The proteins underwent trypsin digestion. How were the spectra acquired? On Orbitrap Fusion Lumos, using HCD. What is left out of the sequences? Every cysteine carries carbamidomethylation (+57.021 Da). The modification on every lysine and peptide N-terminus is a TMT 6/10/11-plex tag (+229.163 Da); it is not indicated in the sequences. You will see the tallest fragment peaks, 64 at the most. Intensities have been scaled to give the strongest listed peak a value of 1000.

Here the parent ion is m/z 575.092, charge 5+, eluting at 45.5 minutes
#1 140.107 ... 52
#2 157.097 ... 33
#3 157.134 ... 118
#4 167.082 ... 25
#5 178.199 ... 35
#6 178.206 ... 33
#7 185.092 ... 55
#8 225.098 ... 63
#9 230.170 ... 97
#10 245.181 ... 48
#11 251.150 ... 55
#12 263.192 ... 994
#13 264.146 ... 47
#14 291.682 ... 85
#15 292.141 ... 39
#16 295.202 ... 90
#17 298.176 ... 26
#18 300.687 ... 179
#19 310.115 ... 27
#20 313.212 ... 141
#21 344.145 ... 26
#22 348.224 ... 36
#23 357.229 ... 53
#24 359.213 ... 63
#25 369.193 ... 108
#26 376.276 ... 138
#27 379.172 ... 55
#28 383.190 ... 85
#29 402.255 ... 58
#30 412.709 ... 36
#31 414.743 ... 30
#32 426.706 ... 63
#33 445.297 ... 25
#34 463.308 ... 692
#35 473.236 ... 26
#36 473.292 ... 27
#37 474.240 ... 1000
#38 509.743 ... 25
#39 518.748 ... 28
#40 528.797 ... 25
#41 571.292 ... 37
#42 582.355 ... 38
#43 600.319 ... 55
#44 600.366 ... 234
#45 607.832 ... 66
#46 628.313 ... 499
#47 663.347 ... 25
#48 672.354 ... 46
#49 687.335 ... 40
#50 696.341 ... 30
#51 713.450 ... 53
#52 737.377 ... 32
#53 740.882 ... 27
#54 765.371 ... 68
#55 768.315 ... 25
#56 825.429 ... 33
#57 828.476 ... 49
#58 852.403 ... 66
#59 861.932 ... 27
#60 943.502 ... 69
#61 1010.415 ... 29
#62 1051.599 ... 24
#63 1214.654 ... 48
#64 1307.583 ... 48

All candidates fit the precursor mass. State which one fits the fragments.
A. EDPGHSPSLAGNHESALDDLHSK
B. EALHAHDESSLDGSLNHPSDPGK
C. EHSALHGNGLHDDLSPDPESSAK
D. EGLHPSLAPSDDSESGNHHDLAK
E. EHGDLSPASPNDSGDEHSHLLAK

Answer: A
Count the b and y ions that match: 25 for A, 2 for B, 2 for C, 3 for D and 2 for E.

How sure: 99%
Marked peaks:
157.10,int(SP-CO)
167.08,int(SP-H2O)
185.09,int(SP)
225.10,int(HS)
230.17,whole tag
251.15,int(LH)
291.68,y3-H2O++
292.14,int(PGH)
298.18,int(PSL)
300.69,y3++
344.15,int(LDD)
348.22,y4-H2O++
357.23,y4++
359.21,b1
376.28,y1
379.17,int(PGHS)
383.19,b5++
414.74,y5++
426.71,b6++
445.30,y2-H2O
463.31,y2
474.24,b2
509.74,b8-H2O++
518.75,b8++
528.80,y7++
571.29,b3
582.36,y3-H2O
600.32,a4
600.37,y3
607.83,y9++
628.31,b4
663.35,y10-H2O++
672.35,y10++
687.34,b12-H2O++
696.34,b12++
713.45,y4
737.38,a5
740.88,y11++
765.37,b5
828.48,y5
852.40,b6
861.93,y14++
943.50,y6
1214.65,y9